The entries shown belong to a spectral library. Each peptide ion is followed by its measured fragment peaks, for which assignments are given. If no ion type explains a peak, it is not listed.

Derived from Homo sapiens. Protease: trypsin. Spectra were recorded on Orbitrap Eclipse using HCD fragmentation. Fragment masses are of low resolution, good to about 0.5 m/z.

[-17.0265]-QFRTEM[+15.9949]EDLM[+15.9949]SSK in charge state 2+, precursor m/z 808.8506
147.1 / 25 <y1>, 234.1 / 25 <y2>, 321.1 / 33 <y3>, 468.2 / 22 <y4>, 581.3 / 40 <y5>,
645.3 / 36 <b5>, 799.8 / 75 <parent-H2O++>, 972.5 / 46 <y8>, 973.6 / 17 <y8 isotope>, 1036.4 / 100 <b8>,
1037.3 / 34 <b8 isotope>, 1149.4 / 39 <b9>, 1150.4 / 18 <b9 isotope>, 1296.5 / 29 <b10>
Assignment confidence: almost certain